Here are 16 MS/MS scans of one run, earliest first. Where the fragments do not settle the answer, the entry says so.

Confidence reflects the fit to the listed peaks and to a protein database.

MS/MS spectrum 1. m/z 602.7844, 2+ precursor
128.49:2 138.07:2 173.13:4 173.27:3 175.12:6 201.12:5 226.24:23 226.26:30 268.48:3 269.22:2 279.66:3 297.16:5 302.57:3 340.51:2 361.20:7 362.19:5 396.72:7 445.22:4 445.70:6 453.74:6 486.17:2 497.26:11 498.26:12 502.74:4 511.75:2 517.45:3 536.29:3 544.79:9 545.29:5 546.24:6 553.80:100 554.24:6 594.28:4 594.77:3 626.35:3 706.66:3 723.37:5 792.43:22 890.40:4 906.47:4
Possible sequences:
1. LSNPS[+79.9663]KHWR: 0.99
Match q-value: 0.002 | Organism: Arabidopsis thaliana
Ions assigned: 175.12 [y(1)]; 361.20 [y(2)]; 498.26 [y(3)]; 626.35 [y(4)]; 890.40 [y(6)]; 445.70 [y(6) 2+]; 546.24 [y(8) 2+]; 201.12 [b(2)]; 792.43 [y(6)-H3PO4]; 396.72 [y(6)-H3PO4 2+]; 906.47 [y(7)-H3PO4]; 453.74 [y(7)-H3PO4 2+]; 497.26 [y(8)-H3PO4 2+]; 297.16 [b(3)-H2O]; 173.13 [a(2)]; 553.80 [parent-H3PO4 2+]

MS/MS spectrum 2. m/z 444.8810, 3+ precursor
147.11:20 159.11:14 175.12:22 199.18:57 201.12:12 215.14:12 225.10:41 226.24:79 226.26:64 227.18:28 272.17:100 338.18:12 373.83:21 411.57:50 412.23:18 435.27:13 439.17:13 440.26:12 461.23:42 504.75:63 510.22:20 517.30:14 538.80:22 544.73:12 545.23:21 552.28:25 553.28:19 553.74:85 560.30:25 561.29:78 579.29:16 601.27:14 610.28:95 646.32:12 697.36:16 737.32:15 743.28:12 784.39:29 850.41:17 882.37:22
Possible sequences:
1. ILSHSQEVS[+79.9663]PR: 0.99
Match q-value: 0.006
Ions assigned: 175.12 [y(1)]; 272.17 [y(2)]; 439.17 [y(3)]; 882.37 [y(7)]; 510.22 [y(8) 2+]; 553.74 [y(9) 2+]; 610.28 [y(10) 2+]; 227.18 [b(2)]; 440.26 [y(4)-H3PO4]; 697.36 [y(6)-H3PO4]; 784.39 [y(7)-H3PO4]; 461.23 [y(8)-H3PO4 2+]; 504.75 [y(9)-H3PO4 2+]; 544.73 [y(9)-H2O 2+]; 545.23 [y(9)-NH3 2+]; 561.29 [y(10)-H3PO4 2+]; 601.27 [y(10)-H2O 2+]; 199.18 [a(2)]; 201.12 [int LS]; 225.10 [int SH]; 338.18 [int LSH]

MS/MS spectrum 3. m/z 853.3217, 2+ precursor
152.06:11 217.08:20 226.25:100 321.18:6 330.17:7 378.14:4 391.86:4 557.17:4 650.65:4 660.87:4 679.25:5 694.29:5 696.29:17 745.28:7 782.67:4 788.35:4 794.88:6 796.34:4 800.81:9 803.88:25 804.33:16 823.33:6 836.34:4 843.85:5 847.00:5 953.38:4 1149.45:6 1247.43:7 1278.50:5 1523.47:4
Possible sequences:
1. SELES[+79.9663]QEEEEDSSK: 0.90
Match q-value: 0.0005
Ions assigned: 321.18 [y(3)]; 694.29 [y(6)]; 823.33 [y(7)]; 1247.43 [y(10)]; 745.28 [y(12) 2+]; 217.08 [b(2)]; 330.17 [b(3)]; 1149.45 [y(10)-H3PO4]; 1278.50 [y(11)-H3PO4]; 696.29 [y(12)-H3PO4 2+]; 804.33 [parent-H3PO4 2+]

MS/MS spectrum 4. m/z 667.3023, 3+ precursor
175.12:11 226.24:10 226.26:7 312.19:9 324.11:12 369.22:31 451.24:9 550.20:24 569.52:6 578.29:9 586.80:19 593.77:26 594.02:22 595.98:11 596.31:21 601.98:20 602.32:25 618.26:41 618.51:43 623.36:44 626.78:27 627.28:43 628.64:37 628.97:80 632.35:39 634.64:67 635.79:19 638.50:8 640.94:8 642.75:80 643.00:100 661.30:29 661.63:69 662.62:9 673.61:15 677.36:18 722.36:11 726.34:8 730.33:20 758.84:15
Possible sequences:
1. QPRS[+79.9663]PPRQQDPPS[+79.9663]PPR: 0.90
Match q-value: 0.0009 | Organism: Arabidopsis thaliana
Ions assigned: 175.12 [y(1)]; 369.22 [y(3)]; 730.33 [y(6)]; 726.34 [y(12) 2+]; 635.79 [b(10) 2+]; 632.35 [y(6)-H3PO4]; 677.36 [y(12)-H3PO4 2+]; 451.24 [b(4)-H3PO4]; 586.80 [b(10)-H3PO4 2+]; 626.78 [b(10)-H2O 2+]; 627.28 [b(10)-NH3 2+]; 634.64 [parent-H3PO4 3+]; 661.30 [parent-H2O 3+]; 661.63 [parent-NH3 3+]; 722.36 [int PPRQQD]

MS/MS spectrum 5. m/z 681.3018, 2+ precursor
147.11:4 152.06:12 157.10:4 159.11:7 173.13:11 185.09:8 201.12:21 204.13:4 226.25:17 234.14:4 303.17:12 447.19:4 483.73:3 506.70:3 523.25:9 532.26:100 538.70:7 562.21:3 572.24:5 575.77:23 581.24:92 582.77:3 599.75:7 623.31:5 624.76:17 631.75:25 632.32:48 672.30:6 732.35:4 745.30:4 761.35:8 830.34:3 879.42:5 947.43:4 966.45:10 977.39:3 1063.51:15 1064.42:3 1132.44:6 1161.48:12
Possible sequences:
1. ISPSFDDAKS[+79.9663]SK: 0.85
2. ISPSFDDAKSS[+79.9663]K: 0.10
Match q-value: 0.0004
Ions assigned for the leading candidate: 147.11 [y(1)]; 234.14 [y(2)]; 977.39 [y(8)]; 1064.42 [y(9)]; 1161.48 [y(10)]; 581.24 [y(10) 2+]; 624.76 [y(11) 2+]; 201.12 [b(2)]; 303.17 [y(3)-H3PO4]; 732.35 [y(7)-H3PO4]; 879.42 [y(8)-H3PO4]; 966.45 [y(9)-H3PO4]; 483.73 [y(9)-H3PO4 2+]; 1063.51 [y(10)-H3PO4]; 532.26 [y(10)-H3PO4 2+]; 572.24 [y(10)-H2O 2+]; 575.77 [y(11)-H3PO4 2+]; 173.13 [a(2)]; 632.32 [parent-H3PO4 2+]; 672.30 [parent-H2O 2+]; 157.10 [int SP-CO]; 185.09 [int SP]; 447.19 [int PSFD]; 562.21 [int PSFDD]

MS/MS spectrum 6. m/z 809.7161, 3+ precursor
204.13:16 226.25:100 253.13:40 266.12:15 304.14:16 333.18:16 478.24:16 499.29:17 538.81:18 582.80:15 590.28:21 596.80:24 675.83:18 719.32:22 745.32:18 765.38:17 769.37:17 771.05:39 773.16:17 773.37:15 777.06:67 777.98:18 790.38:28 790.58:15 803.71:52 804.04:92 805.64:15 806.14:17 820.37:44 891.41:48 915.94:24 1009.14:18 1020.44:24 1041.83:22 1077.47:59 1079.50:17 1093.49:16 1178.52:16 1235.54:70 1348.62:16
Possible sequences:
1. KITSS[+79.9663]PKQEIGTGEATEQEEGK: 0.75
2. KITS[+79.9663]SPKQEIGTGEATEQEEGK: 0.15
3. KIT[+79.9663]SSPKQEIGTGEATEQEEGK: 0.10
Ions assigned for the leading candidate: 204.13 [y(2)]; 333.18 [y(3)]; 590.28 [y(5)]; 719.32 [y(6)]; 820.37 [y(7)]; 891.41 [y(8)]; 1020.44 [y(9)]; 1077.47 [y(10)]; 1178.52 [y(11)]; 1235.54 [y(12)]; 1348.62 [y(13)]; 915.94 [y(17) 2+]; 1093.49 [y(20) 2+]; 1079.50 [b(9)]; 596.80 [b(10) 2+]; 675.83 [b(12) 2+]; 499.29 [b(5)-H3PO4]; 777.06 [parent-H3PO4 3+]; 803.71 [parent-H2O 3+]; 804.04 [parent-NH3 3+]

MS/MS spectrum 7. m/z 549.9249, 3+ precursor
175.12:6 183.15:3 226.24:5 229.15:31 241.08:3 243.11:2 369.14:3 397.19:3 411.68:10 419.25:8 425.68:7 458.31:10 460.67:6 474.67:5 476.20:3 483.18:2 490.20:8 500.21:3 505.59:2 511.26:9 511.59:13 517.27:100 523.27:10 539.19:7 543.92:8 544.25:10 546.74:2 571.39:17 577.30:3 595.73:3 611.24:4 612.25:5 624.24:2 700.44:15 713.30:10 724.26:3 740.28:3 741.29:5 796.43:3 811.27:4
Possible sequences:
1. RGNS[+79.9663]SNDHELGILR: 0.90
2. RGNSS[+79.9663]NDHELGILR: 0.05
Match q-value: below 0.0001
Ions assigned for the leading candidate: 175.12 [y(1)]; 458.31 [y(4)]; 571.39 [y(5)]; 700.44 [y(6)]; 419.25 [y(7) 2+]; 577.30 [y(10) 2+]; 811.27 [b(7)]; 474.67 [b(8) 2+]; 539.19 [b(9) 2+]; 595.73 [b(10) 2+]; 624.24 [b(11) 2+]; 397.19 [b(4)-H3PO4]; 713.30 [b(7)-H3PO4]; 425.68 [b(8)-H3PO4 2+]; 490.20 [b(9)-H3PO4 2+]; 546.74 [b(10)-H3PO4 2+]; 517.27 [parent-H3PO4 3+]; 543.92 [parent-H2O 3+]; 544.25 [parent-NH3 3+]

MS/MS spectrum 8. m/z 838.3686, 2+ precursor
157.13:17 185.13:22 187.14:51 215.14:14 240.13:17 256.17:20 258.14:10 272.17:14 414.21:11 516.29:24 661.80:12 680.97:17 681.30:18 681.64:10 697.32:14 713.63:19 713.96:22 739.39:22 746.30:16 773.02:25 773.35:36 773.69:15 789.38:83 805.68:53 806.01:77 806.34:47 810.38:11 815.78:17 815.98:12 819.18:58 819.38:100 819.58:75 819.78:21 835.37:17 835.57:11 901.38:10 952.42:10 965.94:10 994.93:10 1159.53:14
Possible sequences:
1. ALAYSYS[+79.9663]HQQNWK: 0.70
2. ALAYS[+79.9663]YSHQQNWK: 0.20
Ions assigned for the leading candidate: 746.30 [y(11) 2+]; 185.13 [b(2)]; 256.17 [b(3)]; 1159.53 [y(9)-H3PO4]; 661.80 [y(10)-H3PO4 2+]; 697.32 [y(11)-H3PO4 2+]; 157.13 [a(2)]; 789.38 [parent-H3PO4 2+]

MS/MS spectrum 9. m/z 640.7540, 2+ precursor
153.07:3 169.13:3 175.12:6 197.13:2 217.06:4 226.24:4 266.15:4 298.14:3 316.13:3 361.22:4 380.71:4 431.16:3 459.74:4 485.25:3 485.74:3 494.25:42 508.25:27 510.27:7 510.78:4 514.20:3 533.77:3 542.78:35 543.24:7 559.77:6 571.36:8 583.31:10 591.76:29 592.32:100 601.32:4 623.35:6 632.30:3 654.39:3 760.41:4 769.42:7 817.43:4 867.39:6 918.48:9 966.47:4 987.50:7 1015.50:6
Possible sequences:
1. S[+79.9663]M[+15.9949]VDT[+79.9663]PLSVR: 0.99
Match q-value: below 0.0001
Ions assigned: 175.12 [y(1)]; 361.22 [y(3)]; 571.36 [y(5)]; 867.39 [y(7)]; 966.47 [y(8)]; 654.39 [y(6)-H3PO4]; 769.42 [y(7)-H3PO4]; 217.06 [b(2)-H3PO4]; 316.13 [b(3)-H3PO4]; 431.16 [b(4)-H3PO4]; 591.76 [parent-H3PO4 2+]

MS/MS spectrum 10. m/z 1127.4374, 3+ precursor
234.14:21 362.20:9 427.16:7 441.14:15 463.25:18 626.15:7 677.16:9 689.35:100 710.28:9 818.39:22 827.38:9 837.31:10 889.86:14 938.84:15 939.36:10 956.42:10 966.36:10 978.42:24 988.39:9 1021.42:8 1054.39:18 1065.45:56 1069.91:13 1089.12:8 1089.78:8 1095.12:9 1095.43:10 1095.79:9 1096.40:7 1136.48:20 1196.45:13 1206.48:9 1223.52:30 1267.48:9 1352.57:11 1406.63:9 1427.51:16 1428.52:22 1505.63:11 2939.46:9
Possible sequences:
1. LAS[+79.9663]IDSEEESTYVNS[+79.9663]DQESASC[+57.0215]EPETQSK: 0.50
2. LASIDS[+79.9663]EEESTYVNS[+79.9663]DQESASC[+57.0215]EPETQSK: 0.45
Ions assigned for the leading candidate: 234.14 [y(2)]; 362.20 [y(3)]; 463.25 [y(4)]; 689.35 [y(6)]; 818.39 [y(7)]; 978.42 [y(8)]; 1065.45 [y(9)]; 1136.48 [y(10)]; 1223.52 [y(11)]; 1352.57 [y(12)]; 938.84 [y(16) 2+]; 988.39 [y(17) 2+]; 1069.91 [y(18) 2+]; 1054.39 [b(9)]; 1206.48 [y(11)-NH3]; 889.86 [y(16)-H3PO4 2+]; 827.38 [b(8)-H3PO4]; 956.42 [b(9)-H3PO4]; 1406.63 [b(13)-H3PO4]

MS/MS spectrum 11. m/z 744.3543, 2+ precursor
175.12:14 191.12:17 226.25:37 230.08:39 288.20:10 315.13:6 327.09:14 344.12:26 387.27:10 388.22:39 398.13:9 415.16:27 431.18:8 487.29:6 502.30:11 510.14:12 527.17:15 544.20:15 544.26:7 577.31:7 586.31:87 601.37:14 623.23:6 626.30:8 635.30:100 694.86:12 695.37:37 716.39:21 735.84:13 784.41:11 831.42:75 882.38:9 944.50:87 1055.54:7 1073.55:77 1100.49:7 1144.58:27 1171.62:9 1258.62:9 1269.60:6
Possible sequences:
1. DNNAEIDDVDVIR: 0.99
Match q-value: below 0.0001
Ions assigned: 175.12 [y(1)]; 288.20 [y(2)]; 387.27 [y(3)]; 502.30 [y(4)]; 601.37 [y(5)]; 716.39 [y(6)]; 831.42 [y(7)]; 944.50 [y(8)]; 1073.55 [y(9)]; 1144.58 [y(10)]; 1258.62 [y(11)]; 230.08 [b(2)]; 344.12 [b(3)]; 415.16 [b(4)]; 544.20 [b(5)]; 1055.54 [y(9)-H2O]; 327.09 [b(3)-NH3]; 398.13 [b(4)-NH3]; 527.17 [b(5)-NH3]; 735.84 [parent-NH3 2+]; 315.13 [int NAE]

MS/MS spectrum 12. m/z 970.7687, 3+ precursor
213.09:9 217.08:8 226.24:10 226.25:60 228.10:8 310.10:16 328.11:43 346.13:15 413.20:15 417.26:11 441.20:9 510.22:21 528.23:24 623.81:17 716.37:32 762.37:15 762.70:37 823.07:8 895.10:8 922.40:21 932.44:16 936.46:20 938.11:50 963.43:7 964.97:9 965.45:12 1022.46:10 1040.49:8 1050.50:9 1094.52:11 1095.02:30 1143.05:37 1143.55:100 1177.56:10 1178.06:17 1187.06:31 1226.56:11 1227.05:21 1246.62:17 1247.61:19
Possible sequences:
1. [+42.0106]-STDIS[+79.9663]PPYSQTHVEPVNGYPSDNKR: 0.90
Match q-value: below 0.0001
Ions assigned: 417.26 [y(3)]; 716.37 [y(6)]; 936.46 [y(8)]; 1050.50 [y(9)]; 1246.62 [y(11)]; 623.81 [y(11) 2+]; 1094.52 [y(19) 2+]; 1143.05 [y(20) 2+]; 1226.56 [y(21) 2+]; 346.13 [b(3)]; 1177.56 [y(21)-H3PO4 2+]; 213.09 [b(2)-H2O]; 328.11 [b(3)-H2O]; 441.20 [b(4)-H2O]; 528.23 [b(5)-H3PO4]; 922.40 [b(16)-NH3 2+]; 938.11 [parent-H3PO4 3+]; 217.08 [int TD]; 1178.06 [y(21)-H3PO4 2+ 13C]; 1227.05 [y(21) 2+ 13C]; 1247.61 [y(11) 13C]

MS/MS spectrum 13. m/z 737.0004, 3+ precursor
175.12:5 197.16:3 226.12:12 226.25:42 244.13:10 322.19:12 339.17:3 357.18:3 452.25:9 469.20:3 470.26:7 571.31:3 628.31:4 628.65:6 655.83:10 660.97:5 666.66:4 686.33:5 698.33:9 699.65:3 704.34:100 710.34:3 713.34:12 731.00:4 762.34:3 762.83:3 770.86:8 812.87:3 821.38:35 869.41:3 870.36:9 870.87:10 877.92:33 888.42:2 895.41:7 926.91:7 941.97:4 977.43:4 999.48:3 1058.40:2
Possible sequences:
1. [+42.0106]-ADKLTDDQITEYRES[+79.9663]FR: 0.95
Ions assigned: 175.12 [y(1)]; 322.19 [y(2)]; 469.20 [y(6) 2+]; 762.34 [y(11) 2+]; 870.36 [y(13) 2+]; 926.91 [y(14) 2+]; 660.97 [y(15) 3+]; 357.18 [b(3)]; 470.26 [b(4)]; 571.31 [b(5)]; 686.33 [b(6)]; 655.83 [y(10)-H3PO4 2+]; 713.34 [y(11)-H3PO4 2+]; 770.86 [y(12)-H3PO4 2+]; 821.38 [y(13)-H3PO4 2+]; 877.92 [y(14)-H3PO4 2+]; 941.97 [y(15)-H3PO4 2+]; 999.48 [y(16)-H3PO4 2+]; 339.17 [b(3)-H2O]; 452.25 [b(4)-H2O]; 895.41 [b(15)-H3PO4 2+]; 704.34 [parent-H3PO4 3+]; 731.00 [parent-H2O 3+]; 244.13 [int DK]; 762.83 [y(11) 2+ 13C]; 870.87 [y(13) 2+ 13C]

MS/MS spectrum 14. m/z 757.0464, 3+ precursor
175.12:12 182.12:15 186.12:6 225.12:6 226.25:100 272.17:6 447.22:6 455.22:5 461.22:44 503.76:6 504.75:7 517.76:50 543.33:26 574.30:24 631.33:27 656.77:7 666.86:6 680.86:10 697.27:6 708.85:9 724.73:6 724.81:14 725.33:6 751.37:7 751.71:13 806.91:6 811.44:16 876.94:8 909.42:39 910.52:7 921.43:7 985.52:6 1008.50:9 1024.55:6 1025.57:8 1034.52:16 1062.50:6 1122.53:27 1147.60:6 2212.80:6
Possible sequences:
1. HLHQQYNLLNVGQT[+79.9663]PTGIR: 0.90
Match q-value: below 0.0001
Ions assigned: 175.12 [y(1)]; 543.33 [y(5)]; 909.42 [y(8)]; 455.22 [y(8) 2+]; 1008.50 [y(9)]; 504.75 [y(9) 2+]; 1122.53 [y(10)]; 921.43 [b(7)]; 461.22 [b(7) 2+]; 1034.52 [b(8)]; 517.76 [b(8) 2+]; 1147.60 [b(9)]; 574.30 [b(9) 2+]; 631.33 [b(10) 2+]; 680.86 [b(11) 2+]; 811.44 [y(8)-H3PO4]; 910.52 [y(9)-H3PO4]; 1024.55 [y(10)-H3PO4]; 751.37 [parent-NH3 3+]; 751.71 [parent-NH3 3+ 13C]

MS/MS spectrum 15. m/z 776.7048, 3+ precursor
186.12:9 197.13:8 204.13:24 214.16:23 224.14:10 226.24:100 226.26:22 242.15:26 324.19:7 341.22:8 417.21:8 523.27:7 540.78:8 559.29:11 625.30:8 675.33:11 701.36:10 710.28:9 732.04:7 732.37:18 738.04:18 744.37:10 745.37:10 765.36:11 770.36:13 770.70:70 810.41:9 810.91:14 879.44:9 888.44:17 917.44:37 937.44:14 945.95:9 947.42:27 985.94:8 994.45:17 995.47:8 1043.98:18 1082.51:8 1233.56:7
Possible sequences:
1. QLVNSS[+79.9663]FADLQKPQMELDGK: 0.55
2. QLVNS[+79.9663]SFADLQKPQMELDGK: 0.30
Ions assigned for the leading candidate: 204.13 [y(2)]; 917.44 [y(8)]; 523.27 [y(9) 2+]; 701.36 [y(12) 2+]; 810.41 [y(14) 2+]; 937.44 [y(16) 2+]; 994.45 [y(17) 2+]; 1043.98 [y(18) 2+]; 242.15 [b(2)]; 341.22 [b(3)]; 186.12 [y(2)-H2O]; 888.44 [y(16)-H3PO4 2+]; 985.94 [y(17)-NH3 2+]; 224.14 [b(2)-H2O]; 324.19 [b(3)-NH3]; 214.16 [a(2)]; 770.70 [parent-H2O 3+]; 810.91 [y(14) 2+ 13C]

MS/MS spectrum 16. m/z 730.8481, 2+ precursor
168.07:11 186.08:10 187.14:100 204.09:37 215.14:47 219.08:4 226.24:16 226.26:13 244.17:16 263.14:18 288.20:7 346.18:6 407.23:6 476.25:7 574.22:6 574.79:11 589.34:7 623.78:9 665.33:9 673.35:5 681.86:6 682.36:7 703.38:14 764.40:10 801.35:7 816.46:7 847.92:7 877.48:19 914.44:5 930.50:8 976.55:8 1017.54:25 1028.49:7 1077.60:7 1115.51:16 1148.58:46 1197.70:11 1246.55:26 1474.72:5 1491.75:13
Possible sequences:
1. TIMSNLNLS[+79.9663]YPK: 0.99
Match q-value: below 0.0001
Ions assigned: 244.17 [y(2)]; 407.23 [y(3)]; 574.22 [y(4)]; 801.35 [y(6)]; 914.44 [y(7)]; 1028.49 [y(8)]; 1115.51 [y(9)]; 1246.55 [y(10)]; 623.78 [y(10) 2+]; 215.14 [b(2)]; 346.18 [b(3)]; 476.25 [y(4)-H3PO4]; 589.34 [y(5)-H3PO4]; 703.38 [y(6)-H3PO4]; 816.46 [y(7)-H3PO4]; 930.50 [y(8)-H3PO4]; 1017.54 [y(9)-H3PO4]; 1148.58 [y(10)-H3PO4]; 574.79 [y(10)-H3PO4 2+]; 187.14 [a(2)]; 681.86 [parent-H3PO4 2+]; 219.08 [int MS]; 682.36 [parent-H3PO4 2+ 13C]

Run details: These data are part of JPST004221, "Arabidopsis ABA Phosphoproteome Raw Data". Sample source (organism): Arabidopsis thaliana. Sample conditions: strain: Col-0; genotype: wild type; material: root; treatment: abscisic acid (ABA); dose: 50 µM; time: 0 min; extract: phosphopeptide enrichment (HAMMOC). Digestion protease: trypsin. Data were collected with HCD fragmentation on Q Exactive.